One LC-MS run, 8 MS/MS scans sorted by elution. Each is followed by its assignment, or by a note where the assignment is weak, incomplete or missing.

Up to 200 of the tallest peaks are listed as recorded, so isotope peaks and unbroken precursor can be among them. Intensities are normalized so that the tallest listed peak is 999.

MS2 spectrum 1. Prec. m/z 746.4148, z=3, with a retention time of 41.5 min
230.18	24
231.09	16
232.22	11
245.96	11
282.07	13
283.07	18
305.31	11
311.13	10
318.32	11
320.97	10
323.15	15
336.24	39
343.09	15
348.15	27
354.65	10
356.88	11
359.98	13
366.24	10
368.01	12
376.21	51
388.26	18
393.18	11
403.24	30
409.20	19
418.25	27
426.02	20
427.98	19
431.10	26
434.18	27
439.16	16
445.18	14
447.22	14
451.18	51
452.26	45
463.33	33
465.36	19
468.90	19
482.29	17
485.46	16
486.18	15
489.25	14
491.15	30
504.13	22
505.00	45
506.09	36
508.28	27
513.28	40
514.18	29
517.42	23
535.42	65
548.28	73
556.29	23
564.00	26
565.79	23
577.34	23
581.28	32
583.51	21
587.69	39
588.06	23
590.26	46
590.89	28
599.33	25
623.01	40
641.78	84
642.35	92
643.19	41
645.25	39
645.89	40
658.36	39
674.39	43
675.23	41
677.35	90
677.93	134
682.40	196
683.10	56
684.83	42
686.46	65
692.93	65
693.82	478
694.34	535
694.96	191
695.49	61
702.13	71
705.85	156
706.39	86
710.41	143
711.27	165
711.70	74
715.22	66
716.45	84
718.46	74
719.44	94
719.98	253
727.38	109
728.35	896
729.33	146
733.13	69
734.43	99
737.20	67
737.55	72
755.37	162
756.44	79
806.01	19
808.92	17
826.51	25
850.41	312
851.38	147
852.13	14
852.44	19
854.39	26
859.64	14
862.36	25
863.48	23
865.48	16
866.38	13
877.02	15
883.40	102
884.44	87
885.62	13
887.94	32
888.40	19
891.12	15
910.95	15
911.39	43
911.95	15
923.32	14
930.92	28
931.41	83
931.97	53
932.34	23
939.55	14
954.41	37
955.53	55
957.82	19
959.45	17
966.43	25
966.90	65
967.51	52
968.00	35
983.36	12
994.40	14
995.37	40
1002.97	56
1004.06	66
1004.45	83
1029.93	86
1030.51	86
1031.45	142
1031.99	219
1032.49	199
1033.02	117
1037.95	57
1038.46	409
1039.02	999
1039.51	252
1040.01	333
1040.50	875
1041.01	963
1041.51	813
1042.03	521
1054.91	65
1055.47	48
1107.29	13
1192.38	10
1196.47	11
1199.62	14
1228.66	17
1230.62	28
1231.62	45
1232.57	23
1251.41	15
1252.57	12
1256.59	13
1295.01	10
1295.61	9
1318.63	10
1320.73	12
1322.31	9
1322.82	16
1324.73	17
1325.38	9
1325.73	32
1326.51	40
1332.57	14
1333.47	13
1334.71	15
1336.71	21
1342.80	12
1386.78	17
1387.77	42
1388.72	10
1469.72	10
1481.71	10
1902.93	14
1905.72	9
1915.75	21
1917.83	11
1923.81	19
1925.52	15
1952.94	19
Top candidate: none found

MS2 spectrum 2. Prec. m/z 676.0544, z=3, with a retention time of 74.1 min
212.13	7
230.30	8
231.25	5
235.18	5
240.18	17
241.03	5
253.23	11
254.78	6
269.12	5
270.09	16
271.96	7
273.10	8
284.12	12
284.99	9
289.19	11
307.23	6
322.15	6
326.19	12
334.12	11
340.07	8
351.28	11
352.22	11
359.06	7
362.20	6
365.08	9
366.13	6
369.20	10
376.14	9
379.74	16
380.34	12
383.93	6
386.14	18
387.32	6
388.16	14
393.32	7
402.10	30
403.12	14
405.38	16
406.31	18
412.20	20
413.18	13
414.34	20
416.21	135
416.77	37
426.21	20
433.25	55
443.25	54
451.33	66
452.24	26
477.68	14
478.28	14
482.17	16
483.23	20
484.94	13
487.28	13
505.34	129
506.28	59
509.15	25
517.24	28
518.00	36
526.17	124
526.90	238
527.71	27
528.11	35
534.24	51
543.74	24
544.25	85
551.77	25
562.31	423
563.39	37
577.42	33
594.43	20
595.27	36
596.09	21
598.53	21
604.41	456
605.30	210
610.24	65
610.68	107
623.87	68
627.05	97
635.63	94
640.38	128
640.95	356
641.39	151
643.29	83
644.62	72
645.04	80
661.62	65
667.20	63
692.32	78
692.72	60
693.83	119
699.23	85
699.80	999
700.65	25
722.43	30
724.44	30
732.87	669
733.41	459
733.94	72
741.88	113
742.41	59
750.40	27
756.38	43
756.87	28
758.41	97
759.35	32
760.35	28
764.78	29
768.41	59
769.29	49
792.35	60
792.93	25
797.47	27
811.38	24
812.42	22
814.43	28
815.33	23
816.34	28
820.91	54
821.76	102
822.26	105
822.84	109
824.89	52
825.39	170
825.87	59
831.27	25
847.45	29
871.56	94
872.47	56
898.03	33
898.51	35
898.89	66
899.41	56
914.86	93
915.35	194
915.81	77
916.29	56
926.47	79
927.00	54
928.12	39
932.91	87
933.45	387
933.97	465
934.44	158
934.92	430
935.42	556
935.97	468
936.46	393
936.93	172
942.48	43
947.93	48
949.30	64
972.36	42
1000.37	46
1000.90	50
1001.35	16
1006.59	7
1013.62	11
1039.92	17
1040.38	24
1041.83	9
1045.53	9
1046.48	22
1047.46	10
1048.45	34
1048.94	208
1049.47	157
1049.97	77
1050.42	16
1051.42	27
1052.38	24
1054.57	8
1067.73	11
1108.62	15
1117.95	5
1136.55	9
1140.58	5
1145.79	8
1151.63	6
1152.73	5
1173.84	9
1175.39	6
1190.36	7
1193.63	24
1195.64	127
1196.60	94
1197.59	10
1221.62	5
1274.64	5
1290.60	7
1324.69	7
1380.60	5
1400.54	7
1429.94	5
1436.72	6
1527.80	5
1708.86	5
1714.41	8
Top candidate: [TMTpro]-QELRPGVWLVTGPGGR
Match confidence: 90%
Calculated monoisotopic mass: 2025.1444 Da | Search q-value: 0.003
What each peak is: y14(2+) = 732.87 | b2 = 562.31 | b4(2+) = 416.21 | y12 = 1195.64 | y6-H2O or y15-H2O(3+) = 526.17 | b10(2+) = 741.88 | b8-H2O(2+) = 627.05 | y12 13C = 1196.60 | b8(2+) = 635.63 | y6 = 544.25 | y7 = 643.29 | b1 = 433.25 | y5 = 443.25 | y8 = 756.38 | y9 = 942.48 | b2 13C = 563.39 | b14(2+) = 898.03 | b4-NH3 = 814.43 | y15(2+) = 797.47 | y12(2+) = 598.53

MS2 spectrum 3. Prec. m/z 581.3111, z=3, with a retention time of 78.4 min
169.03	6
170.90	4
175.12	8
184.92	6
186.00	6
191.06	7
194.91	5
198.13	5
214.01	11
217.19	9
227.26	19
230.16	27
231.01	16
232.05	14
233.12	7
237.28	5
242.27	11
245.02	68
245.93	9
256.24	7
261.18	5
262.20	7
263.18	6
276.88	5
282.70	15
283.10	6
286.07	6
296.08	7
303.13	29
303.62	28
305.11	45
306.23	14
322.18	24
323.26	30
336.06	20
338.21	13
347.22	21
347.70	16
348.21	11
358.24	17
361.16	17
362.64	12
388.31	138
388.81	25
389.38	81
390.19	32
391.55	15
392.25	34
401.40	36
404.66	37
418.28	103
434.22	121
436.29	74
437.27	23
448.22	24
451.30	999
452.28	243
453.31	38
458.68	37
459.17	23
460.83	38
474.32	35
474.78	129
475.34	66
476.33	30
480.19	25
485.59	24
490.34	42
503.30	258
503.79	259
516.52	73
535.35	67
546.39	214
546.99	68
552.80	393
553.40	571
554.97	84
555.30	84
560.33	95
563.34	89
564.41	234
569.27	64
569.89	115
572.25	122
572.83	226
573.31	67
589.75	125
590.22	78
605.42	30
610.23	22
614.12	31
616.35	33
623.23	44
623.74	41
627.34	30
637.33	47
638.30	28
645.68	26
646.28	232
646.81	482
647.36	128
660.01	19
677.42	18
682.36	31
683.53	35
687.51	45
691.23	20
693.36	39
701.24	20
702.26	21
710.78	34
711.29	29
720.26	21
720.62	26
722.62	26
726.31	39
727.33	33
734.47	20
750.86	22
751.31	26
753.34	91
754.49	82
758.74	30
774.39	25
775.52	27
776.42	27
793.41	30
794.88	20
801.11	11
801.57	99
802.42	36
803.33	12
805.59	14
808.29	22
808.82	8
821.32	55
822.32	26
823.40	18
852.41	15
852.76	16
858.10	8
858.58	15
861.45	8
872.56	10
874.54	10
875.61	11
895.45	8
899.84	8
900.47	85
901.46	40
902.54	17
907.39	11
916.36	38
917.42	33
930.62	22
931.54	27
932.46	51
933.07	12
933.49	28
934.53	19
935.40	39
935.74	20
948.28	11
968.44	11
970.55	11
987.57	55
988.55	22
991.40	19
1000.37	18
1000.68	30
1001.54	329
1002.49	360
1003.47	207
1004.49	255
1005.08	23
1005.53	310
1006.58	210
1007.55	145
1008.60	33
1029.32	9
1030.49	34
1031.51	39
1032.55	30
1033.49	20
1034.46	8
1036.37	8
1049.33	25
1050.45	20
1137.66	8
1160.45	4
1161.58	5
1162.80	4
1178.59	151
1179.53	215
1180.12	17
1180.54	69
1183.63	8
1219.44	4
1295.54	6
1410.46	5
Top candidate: unknown

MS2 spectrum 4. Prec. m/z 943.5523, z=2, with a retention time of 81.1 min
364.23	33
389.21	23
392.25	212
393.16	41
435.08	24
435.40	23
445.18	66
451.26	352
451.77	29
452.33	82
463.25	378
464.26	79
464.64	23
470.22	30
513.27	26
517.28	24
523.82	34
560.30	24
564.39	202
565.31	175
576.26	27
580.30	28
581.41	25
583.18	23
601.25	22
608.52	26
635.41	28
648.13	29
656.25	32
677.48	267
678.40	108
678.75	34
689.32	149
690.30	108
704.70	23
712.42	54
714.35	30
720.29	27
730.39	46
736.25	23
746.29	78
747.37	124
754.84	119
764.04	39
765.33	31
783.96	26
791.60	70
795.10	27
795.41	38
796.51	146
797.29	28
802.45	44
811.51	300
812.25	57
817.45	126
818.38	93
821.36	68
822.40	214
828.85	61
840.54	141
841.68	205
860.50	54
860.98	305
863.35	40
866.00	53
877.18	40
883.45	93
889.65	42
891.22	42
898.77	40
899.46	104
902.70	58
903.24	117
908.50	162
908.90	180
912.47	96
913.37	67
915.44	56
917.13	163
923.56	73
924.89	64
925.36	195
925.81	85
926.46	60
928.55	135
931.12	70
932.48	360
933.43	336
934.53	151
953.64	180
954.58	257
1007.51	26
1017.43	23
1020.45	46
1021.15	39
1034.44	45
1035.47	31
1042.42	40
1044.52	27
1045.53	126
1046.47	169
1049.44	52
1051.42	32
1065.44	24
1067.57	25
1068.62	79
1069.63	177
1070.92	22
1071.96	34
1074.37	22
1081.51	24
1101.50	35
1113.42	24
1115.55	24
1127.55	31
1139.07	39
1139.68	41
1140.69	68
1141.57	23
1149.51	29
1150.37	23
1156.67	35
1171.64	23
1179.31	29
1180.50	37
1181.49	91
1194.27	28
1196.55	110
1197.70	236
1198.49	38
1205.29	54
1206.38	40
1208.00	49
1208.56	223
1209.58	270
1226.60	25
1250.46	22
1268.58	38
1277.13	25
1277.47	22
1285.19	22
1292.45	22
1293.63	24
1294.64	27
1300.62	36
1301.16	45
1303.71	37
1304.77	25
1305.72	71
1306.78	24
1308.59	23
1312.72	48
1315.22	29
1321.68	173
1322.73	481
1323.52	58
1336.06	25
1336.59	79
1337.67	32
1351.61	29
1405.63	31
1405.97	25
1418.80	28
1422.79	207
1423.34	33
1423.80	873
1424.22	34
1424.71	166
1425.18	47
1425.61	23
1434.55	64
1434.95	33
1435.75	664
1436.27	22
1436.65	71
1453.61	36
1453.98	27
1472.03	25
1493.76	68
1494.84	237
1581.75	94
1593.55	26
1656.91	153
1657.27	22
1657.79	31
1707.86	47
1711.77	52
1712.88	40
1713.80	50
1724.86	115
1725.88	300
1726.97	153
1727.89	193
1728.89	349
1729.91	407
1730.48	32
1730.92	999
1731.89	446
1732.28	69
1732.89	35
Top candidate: no reliable match

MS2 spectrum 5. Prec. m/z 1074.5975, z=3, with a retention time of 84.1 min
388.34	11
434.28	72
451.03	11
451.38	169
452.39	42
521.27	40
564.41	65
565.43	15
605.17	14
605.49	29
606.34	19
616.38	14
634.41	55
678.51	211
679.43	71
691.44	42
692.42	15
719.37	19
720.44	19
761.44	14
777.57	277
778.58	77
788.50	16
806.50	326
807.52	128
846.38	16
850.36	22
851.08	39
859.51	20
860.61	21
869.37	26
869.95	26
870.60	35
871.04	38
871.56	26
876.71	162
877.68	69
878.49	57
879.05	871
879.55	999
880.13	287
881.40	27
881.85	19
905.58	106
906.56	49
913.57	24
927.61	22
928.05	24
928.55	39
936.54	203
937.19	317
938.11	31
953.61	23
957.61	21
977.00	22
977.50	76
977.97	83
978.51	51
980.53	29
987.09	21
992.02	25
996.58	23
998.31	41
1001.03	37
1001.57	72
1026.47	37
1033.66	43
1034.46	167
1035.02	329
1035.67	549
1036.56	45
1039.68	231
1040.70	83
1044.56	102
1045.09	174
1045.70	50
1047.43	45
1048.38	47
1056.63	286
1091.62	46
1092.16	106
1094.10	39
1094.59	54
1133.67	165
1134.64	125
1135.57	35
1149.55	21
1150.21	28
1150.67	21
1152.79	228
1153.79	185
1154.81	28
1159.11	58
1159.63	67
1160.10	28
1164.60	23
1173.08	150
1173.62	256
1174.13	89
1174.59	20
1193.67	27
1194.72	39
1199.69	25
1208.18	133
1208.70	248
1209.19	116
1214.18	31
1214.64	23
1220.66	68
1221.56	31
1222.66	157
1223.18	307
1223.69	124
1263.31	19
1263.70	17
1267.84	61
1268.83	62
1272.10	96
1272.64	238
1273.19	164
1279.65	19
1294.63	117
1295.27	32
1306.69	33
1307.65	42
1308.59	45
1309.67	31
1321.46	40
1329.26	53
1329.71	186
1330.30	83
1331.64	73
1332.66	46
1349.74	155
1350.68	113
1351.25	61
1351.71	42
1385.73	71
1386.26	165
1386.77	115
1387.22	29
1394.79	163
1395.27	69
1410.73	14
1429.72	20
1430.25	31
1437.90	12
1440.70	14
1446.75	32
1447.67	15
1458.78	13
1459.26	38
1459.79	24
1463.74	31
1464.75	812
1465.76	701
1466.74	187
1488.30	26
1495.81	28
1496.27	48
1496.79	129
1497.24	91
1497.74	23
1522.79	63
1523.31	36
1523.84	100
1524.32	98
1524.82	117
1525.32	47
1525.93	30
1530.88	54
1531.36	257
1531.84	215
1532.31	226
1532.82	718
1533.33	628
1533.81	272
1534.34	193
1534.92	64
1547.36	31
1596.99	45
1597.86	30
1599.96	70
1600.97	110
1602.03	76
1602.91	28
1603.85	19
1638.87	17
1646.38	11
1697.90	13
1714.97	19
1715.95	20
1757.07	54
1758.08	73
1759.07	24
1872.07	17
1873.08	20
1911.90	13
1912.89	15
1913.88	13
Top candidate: unassigned

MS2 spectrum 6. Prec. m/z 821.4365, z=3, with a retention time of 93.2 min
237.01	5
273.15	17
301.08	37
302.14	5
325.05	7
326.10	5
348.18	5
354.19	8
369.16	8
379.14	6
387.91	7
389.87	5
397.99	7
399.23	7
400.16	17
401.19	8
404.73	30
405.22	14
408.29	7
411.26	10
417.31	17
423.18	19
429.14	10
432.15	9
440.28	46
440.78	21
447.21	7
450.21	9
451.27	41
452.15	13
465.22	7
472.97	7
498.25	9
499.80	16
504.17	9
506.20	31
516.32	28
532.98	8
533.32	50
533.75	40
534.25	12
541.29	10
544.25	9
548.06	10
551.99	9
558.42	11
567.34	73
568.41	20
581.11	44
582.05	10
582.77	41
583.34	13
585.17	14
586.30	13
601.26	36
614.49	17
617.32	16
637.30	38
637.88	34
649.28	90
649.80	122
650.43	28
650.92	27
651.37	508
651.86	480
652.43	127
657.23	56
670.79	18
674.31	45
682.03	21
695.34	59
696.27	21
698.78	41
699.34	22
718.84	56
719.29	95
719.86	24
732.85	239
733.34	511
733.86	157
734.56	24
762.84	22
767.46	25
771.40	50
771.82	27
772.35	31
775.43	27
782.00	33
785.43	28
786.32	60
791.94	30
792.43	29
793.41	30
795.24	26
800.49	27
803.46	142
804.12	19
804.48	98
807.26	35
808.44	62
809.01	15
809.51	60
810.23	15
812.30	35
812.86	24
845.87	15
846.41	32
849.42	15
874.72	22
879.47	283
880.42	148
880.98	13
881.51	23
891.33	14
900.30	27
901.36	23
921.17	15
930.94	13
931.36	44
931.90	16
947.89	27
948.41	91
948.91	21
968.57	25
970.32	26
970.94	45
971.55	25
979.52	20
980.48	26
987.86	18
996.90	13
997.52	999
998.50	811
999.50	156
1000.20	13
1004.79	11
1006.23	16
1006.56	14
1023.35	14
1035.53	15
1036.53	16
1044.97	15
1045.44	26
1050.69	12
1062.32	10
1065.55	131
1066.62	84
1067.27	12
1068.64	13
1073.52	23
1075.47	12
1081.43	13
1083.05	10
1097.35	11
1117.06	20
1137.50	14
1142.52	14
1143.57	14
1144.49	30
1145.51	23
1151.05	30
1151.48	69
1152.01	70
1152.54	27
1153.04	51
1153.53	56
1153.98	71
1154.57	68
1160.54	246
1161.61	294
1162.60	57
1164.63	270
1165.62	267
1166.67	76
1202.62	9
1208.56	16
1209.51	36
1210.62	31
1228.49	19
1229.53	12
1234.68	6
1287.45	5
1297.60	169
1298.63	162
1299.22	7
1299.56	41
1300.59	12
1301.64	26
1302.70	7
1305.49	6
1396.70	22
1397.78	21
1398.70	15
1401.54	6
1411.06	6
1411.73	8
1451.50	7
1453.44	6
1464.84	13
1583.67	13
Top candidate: no reliable match

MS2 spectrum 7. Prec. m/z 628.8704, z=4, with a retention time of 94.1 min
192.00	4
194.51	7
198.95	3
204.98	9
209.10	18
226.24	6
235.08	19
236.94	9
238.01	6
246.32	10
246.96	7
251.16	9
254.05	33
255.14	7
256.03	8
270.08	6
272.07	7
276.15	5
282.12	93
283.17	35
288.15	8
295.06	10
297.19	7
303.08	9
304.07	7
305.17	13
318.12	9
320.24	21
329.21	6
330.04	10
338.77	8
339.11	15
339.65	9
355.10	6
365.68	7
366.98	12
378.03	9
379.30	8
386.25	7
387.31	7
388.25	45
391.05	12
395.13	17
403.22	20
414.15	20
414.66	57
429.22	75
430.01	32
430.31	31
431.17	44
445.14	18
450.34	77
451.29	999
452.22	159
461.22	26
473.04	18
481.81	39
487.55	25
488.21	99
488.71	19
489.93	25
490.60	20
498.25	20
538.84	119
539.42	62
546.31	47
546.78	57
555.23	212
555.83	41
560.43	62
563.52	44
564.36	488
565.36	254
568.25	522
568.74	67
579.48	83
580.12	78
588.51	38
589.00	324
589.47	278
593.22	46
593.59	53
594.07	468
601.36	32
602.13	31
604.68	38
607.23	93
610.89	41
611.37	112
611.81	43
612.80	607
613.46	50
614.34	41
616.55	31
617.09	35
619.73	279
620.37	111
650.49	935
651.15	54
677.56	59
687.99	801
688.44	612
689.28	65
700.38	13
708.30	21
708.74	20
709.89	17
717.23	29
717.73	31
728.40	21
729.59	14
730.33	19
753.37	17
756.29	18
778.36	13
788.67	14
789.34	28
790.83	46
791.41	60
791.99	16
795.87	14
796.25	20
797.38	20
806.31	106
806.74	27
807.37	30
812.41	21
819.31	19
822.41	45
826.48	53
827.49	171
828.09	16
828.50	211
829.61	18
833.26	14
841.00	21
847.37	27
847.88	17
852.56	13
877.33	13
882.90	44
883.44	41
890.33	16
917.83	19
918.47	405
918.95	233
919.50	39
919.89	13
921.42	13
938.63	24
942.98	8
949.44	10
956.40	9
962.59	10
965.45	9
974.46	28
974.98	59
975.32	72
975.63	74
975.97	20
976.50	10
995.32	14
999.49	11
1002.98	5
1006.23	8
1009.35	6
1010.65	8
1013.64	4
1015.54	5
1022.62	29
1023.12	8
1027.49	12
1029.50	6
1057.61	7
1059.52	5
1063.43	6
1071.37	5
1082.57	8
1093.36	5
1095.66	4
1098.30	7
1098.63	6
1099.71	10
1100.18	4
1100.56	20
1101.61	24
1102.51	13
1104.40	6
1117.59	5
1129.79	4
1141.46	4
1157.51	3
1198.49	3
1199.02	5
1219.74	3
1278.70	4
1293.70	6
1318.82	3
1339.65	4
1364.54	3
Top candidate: unassigned

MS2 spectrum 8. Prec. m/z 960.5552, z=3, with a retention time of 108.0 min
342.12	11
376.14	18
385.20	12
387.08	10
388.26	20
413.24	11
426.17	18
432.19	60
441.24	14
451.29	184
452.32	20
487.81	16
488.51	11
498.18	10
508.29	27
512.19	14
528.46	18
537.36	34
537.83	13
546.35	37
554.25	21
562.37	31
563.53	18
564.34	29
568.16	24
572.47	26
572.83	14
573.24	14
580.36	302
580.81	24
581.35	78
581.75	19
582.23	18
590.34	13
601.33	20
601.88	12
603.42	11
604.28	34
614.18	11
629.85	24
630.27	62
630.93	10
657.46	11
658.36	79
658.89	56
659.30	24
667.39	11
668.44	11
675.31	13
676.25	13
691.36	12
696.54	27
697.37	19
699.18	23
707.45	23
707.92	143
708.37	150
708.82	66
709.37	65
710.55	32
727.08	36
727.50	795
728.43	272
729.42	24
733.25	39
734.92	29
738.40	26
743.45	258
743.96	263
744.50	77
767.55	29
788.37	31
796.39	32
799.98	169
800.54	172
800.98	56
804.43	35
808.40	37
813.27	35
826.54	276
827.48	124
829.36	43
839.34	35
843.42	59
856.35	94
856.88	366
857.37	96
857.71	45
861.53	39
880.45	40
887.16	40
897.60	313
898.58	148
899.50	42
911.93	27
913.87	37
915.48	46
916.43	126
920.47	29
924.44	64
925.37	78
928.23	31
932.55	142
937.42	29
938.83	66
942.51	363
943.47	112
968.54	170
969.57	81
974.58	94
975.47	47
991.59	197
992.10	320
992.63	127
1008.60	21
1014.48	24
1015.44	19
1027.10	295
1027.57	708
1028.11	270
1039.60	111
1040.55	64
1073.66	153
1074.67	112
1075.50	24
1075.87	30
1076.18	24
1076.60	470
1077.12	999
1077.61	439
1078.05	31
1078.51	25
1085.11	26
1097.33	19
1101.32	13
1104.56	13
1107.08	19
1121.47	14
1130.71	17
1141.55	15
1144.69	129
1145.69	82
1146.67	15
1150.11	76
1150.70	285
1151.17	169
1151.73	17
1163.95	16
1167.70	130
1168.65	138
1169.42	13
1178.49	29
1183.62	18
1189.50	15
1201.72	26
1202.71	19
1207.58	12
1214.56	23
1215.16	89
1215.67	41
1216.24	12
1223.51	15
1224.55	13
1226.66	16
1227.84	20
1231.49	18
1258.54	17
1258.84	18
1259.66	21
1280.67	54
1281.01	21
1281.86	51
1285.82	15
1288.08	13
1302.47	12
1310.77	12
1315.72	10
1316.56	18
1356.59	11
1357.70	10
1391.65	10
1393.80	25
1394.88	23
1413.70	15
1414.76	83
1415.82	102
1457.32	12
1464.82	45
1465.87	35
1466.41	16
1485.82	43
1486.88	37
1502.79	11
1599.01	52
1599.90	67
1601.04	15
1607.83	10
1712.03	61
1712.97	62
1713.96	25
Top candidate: no reliable match

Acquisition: This sample is of Streptomyces formicae origin. Recorded for this sample: material: whole-cell biomass; medium: SFM agar; time: 5 days growth. The protein sample was treated with trypsin for digestion. The spectra come from Orbitrap Eclipse, and fragmentation was by CID. MS2 resolution: low (0.5 m/z tolerance).